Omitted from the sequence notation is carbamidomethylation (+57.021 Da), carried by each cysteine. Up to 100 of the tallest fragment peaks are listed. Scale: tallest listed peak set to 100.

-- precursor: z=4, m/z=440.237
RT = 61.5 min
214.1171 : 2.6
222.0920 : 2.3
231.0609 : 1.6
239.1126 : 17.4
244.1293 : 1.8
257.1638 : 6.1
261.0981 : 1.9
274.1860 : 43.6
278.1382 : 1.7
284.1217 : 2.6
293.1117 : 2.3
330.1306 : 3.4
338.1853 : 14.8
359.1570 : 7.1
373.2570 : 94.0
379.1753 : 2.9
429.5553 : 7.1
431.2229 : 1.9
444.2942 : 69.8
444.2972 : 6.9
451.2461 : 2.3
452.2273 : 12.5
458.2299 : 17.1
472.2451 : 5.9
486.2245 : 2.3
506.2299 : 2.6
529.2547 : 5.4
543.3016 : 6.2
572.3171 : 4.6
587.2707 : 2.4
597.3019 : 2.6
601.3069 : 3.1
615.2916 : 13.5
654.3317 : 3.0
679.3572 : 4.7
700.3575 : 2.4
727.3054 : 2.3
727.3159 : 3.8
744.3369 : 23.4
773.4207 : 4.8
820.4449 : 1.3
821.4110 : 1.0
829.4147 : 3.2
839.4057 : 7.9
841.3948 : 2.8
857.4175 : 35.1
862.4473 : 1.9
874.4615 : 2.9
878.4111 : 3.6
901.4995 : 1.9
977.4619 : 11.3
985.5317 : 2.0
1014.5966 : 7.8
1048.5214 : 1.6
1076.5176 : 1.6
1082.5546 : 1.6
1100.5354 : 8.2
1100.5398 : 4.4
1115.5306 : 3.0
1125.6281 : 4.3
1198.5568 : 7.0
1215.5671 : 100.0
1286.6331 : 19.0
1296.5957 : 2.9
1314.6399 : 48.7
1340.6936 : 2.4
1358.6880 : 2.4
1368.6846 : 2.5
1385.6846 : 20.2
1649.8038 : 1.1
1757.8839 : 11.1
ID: THVNYEIKDDVAVVR - 99%
Modified residues: none
Theoretical neutral mass: 1756.9108 Da
Bonds covered: 12 of 14
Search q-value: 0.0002
Observed mass: 1756.919 Da
Fragment assignments: 214.1171 is VN internal; 231.0609 is DD internal; 239.1126 is b2+; 244.1293 is KD internal; 257.1638 is y2-NH3+; 274.1860 is y2+; 293.1117 is YE internal; 330.1306 is DDV internal; 338.1853 is b3+; 359.1570 is KDD internal; 373.2570 is y3+; 444.2942 is y4+; 452.2273 is b4+; 472.2451 is IKDD internal; 506.2299 is VNYE internal; 572.3171 is y10++; 615.2916 is b5+; 727.3054 is b6-NH3+; 744.3369 is b6+; 773.4207 is y7+; 839.4057 is b7-H2O+; 857.4175 is b7+; 901.4995 is y8+; 1014.5966 is y9+; 1100.5354 is b9+; 1125.6281 is y10-H2O+; 1198.5568 is b10-NH3+; 1215.5671 is b10+; 1286.6331 is a11+; 1314.6399 is b11+; 1385.6846 is b12+

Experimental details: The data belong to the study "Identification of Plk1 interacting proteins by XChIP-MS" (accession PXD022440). The biological material was derived from Xenopus laevis. Proteolysis: trypsin. For these measurements the instrument was TripleTOF 4600.